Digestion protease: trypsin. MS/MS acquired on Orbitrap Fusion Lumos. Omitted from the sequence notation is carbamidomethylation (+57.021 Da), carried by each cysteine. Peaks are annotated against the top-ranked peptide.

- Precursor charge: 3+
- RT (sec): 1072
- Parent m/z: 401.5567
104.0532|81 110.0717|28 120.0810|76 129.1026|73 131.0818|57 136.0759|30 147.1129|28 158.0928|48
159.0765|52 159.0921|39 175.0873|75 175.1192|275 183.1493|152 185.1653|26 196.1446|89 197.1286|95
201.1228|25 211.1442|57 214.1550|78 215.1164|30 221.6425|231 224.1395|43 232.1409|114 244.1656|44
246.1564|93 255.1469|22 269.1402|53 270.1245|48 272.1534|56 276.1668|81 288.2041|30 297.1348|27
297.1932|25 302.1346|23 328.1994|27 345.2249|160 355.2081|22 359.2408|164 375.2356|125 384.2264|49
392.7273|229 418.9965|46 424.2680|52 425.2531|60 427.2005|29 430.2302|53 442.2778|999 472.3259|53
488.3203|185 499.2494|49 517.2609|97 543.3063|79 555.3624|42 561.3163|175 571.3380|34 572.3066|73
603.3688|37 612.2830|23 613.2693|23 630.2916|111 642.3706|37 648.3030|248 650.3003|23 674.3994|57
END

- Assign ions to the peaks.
  - M immonium, 104.0532
- y1-NH3, 158.0928
- y1, 175.1192
- int IP-CO, 183.1493
- int IP, 211.1442
- y2-NH3, 215.1164
- y4++, 221.6425
- y2, 232.1409
- b3-H2O, 297.1932
- int SVD, 302.1346
- y3-NH3, 328.1994
- y3, 345.2249
- y4-H2O, 424.2680
- y4-NH3, 425.2531
- b4, 430.2302
- y4, 442.2778
- b5-H2O, 499.2494
- b5, 517.2609
- y5, 555.3624
- b6-H2O, 630.2916
- b6, 648.3030

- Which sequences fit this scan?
  KSVDSMIPIGR
Estimated confidence: 99%